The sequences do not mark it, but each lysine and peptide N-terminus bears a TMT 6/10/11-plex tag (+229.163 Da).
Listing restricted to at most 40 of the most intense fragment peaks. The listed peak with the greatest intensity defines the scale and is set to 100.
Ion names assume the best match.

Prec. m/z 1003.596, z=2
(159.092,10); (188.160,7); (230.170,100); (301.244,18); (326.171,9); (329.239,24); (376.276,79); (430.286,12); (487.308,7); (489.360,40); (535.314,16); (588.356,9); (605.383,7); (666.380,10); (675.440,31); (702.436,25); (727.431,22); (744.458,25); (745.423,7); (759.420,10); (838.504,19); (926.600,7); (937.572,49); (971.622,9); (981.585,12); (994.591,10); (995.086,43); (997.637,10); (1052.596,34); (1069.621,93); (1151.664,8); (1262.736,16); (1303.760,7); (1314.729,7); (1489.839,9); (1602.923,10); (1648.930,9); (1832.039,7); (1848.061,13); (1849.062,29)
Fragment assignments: y1 (376.28), y2 (489.36), y3 (675.44), y4 (838.50), y5 (937.57), y6 (1052.60), y8 (1262.74), b1 (329.24), b2 (430.29), b3 (487.31), b4 (588.36), b5 (744.46), b8 (1069.62), b8^2 (535.31), b10^2 (666.38), b11^2 (759.42), b5-NH3 (727.43), b9-NH3 (1151.66), b10-NH3 (1314.73), a1 (301.24), prec-H2O^2 (994.59), prec-NH3^2 (995.09), int. PLD (326.17), immonium W (159.09), tag ion (230.17)
Candidates:
  VTGTRPLDVYWLK (prob. 0.99)
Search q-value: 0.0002
Observed mass: 2005.177 Da
Order not fixed by the main ion series: P6-L7

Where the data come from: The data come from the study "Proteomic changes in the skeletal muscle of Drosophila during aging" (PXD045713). Species of origin: Drosophila melanogaster. Digest: trypsin. MS instrument: Orbitrap Fusion | fragmentation: HCD.